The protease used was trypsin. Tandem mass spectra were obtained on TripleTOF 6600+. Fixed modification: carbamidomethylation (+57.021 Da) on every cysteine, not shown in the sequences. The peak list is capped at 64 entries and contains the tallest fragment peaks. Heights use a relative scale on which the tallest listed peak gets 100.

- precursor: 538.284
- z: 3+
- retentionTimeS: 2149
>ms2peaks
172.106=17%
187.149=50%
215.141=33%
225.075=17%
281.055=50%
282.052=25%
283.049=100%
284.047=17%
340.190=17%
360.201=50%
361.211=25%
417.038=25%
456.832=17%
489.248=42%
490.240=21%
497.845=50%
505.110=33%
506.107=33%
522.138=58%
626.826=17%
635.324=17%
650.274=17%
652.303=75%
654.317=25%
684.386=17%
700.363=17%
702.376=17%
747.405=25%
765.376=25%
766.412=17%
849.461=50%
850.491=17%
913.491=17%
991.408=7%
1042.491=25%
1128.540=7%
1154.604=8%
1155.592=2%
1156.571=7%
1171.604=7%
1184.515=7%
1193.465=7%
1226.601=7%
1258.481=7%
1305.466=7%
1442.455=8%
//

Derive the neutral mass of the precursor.
1611.830 Da [(m/z − 1.00728) × 3].

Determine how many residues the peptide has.
13 amino acid residues.

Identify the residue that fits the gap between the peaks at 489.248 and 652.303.
Taking the difference yields 163.055, in agreement with tyrosine (Y), residue mass 163.063.

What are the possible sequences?
TIFPIEFIYEGQR
Chance of being right: 99%

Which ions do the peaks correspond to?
[(652.30, "y(5)"), (360.20, "y(3)"), (187.15, "a(2)"), (489.25, "y(4)"), (215.14, "b(2)"), (747.41, "y(12)-H2O^2"), (765.38, "y(6)"), (340.19, "int. PIE"), (1154.60, "y(9)")]